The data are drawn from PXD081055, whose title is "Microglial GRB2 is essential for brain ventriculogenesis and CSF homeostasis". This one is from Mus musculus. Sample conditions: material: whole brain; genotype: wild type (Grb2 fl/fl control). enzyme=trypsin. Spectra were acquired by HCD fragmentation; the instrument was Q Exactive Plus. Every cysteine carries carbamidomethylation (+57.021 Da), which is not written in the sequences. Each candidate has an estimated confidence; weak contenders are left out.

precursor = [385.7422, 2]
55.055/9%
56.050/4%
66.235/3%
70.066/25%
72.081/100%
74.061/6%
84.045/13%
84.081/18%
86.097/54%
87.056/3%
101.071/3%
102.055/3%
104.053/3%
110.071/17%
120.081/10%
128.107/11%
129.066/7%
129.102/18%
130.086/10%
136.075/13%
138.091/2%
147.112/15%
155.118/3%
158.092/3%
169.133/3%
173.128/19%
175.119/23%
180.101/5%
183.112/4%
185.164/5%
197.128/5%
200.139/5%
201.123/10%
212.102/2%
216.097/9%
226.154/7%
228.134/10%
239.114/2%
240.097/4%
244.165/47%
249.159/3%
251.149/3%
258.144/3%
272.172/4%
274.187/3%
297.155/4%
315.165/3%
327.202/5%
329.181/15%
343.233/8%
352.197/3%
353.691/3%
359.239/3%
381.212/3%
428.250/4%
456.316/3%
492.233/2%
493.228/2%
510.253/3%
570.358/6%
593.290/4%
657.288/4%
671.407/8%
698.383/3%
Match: VTNIVPK [very strong, 99%]
Elemental formula: C35H63N9O10 | Monoisotopic mass: 769.4698 Da | Precursor mass error: +0.1 ppm | Bonds covered: 6 of 6 | From protein: Dolichyl-diphosphooligosaccharide--protein glycosyltransferase subunit STT3B (Stt3b, Q3TDQ1) | Residues: 784-790 | Organism: Mus musculus | Residues the ladder does not order: none
Matched peaks: 147.112 y1 | 244.165 y2 | 343.233 y3 | 456.316 y4 | 570.358 y5 | 671.407 y6 | 201.123 b2 | 315.165 b3 | 428.250 b4 | 129.102 y1-H2O | 130.086 y1-NH3 | 226.154 y2-H2O | 327.202 y6-H2O 2+ | 183.112 b2-H2O | 297.155 b3-H2O | 173.128 a2 | 169.133 VP-CO internal | 197.128 VP internal | 200.139 NI-CO internal | 216.097 TN internal | 228.134 NI internal | 329.181 TNI internal | 70.066 immonium P | 72.081 immonium V | 74.061 immonium T | 84.081 immonium K-NH3 | 86.097 immonium L/I | 87.056 immonium N